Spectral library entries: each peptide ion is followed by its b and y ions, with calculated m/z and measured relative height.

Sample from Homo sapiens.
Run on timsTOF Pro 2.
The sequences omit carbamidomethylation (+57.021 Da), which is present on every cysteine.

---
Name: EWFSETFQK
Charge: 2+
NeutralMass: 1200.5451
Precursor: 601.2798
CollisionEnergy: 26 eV
masses: [422.240,523.287,652.330,679.272,739.362,886.430]
heights: [84.6,93.6,79.5,51.3,100.0,50.6]
ann: ["y3","y4","y5","b5","y6","y7"]

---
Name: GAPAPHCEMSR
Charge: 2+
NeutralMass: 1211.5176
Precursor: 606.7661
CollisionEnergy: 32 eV
masses: [226.119,393.191,682.265,819.324,820.341,916.376,987.414,1084.466]
heights: [85.7,60.0,47.9,71.4,51.4,100.0,14.3,32.9]
ann: ["b3","y3","y5","y6","b8","y7","y8","y9"]

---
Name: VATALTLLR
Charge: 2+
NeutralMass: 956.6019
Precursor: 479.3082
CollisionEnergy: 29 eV
masses: [401.287,502.335,615.419,686.456,787.504,858.541]
heights: [73.9,57.0,63.6,100.0,55.2,48.5]
ann: ["y3","y4","y5","y6","y7","y8"]

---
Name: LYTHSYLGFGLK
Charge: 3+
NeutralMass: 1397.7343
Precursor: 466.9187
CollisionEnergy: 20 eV
masses: [317.218,464.287,511.277,521.308,561.801,602.293,634.392,643.332,765.357,797.456,884.488,935.462,1021.547]
heights: [31.0,28.1,33.9,28.3,43.2,29.3,11.0,100.0,22.7,22.9,25.1,30.0,19.5]
ann: ["y3","y4","y9^2","y5","y10^2","b5","y6","y11^2","b6","y7","y8","b8","y9"]

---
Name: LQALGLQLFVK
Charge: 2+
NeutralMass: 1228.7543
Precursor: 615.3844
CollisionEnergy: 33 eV
masses: [242.150,246.181,313.187,393.250,426.271,483.293,506.334,596.377,634.392,724.435,747.476,804.498,837.519,917.582,984.588,988.619,1116.678]
heights: [37.2,26.3,53.2,16.3,43.6,17.6,19.2,26.6,30.4,29.8,30.1,84.9,26.0,37.5,26.9,100.0,13.1]
ann: ["b2","y2","b3","y3","b4","b5","y4","b6","y5","b7","y6","y7","b8","y8","b9","y9","y10"]